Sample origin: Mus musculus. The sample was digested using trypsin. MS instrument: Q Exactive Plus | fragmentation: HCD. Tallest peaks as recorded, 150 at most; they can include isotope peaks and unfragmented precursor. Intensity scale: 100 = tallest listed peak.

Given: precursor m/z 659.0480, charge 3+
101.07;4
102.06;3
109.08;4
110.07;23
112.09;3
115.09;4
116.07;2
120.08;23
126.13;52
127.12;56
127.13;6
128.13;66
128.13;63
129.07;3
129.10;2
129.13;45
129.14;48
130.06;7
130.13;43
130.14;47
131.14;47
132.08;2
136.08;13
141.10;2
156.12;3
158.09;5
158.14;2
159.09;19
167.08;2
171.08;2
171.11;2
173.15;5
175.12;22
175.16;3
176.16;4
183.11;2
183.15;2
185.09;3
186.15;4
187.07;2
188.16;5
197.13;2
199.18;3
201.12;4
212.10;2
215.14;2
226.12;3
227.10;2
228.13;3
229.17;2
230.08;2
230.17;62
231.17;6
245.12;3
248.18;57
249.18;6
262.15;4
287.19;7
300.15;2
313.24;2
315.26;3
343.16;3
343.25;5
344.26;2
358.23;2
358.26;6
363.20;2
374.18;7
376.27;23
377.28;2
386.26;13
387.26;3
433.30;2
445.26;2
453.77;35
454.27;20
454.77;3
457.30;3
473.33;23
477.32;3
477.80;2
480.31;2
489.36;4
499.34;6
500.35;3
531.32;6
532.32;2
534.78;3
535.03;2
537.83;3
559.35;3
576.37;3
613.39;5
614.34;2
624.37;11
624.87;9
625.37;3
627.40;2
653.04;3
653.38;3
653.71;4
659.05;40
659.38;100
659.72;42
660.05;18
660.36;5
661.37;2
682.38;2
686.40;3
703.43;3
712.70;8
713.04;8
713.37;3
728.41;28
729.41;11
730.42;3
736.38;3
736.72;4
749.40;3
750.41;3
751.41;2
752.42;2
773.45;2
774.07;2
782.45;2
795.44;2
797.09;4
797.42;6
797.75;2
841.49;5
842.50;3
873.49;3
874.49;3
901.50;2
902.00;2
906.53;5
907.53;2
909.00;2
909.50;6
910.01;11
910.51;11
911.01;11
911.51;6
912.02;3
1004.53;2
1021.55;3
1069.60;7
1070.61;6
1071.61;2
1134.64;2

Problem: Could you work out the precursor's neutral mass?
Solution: Neutral mass: 1974.122 Da; formula: (m/z − 1.00728) × 3.

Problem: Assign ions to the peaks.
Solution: {"128.13": "reporter ion", "128.13": "reporter ion", "230.17": "tag ion", "127.12": "reporter ion", "126.13": "reporter ion", "129.14": "reporter ion", "131.14": "reporter ion", "130.14": "reporter ion", "129.13": "reporter ion", "130.13": "reporter ion", "659.05": "precursor+++", "453.77": "y5++", "728.41": "b5", "175.12": "y1", "454.27": "y5++ M+1", "159.09": "immonium W", "386.26": "b2", "624.37": "y8++", "729.41": "b5 M+1", "624.87": "y8++ M+1", "1069.60": "b8", "287.19": "b1", "127.13": "reporter ion", "499.34": "b3", "358.26": "a2", "231.17": "tag ion M+1", "1070.61": "b8 M+1", "158.09": "y1-NH3", "613.39": "b4", "841.49": "b6", "906.53": "y5", "262.15": "y2", "653.71": "precursor-H2O+++ M+2", "625.37": "y8++ M+2", "387.26": "b2 M+1", "112.09": "immonium R-NH3", "454.77": "y5++ M+2", "653.38": "precursor-H2O+++ M+1", "730.42": "b5 M+2", "842.50": "b6 M+1", "500.35": "b3 M+1", "703.43": "y4-NH3", "245.12": "y2-NH3", "343.16": "internal-IND", "1021.55": "y6", "653.04": "precursor-H2O+++", "1134.64": "y7", "1071.61": "b8 M+2", "363.20": "y3", "795.44": "y11++", "1004.53": "y6-NH3", "907.53": "y5 M+1", "445.26": "y5-NH3++"}

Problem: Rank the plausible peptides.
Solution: (tmt)-GVINDILDWK(tmt)TSR
Match probability: 99%

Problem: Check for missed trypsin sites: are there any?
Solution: Uncut after K10; total 1.

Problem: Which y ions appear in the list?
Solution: y1, y2, y3, y5, y6, y7, y8 and y11.

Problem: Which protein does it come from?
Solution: Acetyl-CoA carboxylase 1 (Acaca, Q5SWU9), residues 2199 to 2211.

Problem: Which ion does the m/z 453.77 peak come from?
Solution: Peak m/z 453.77 -> y5++: the last 5 residues (WKTSR), charge 2+.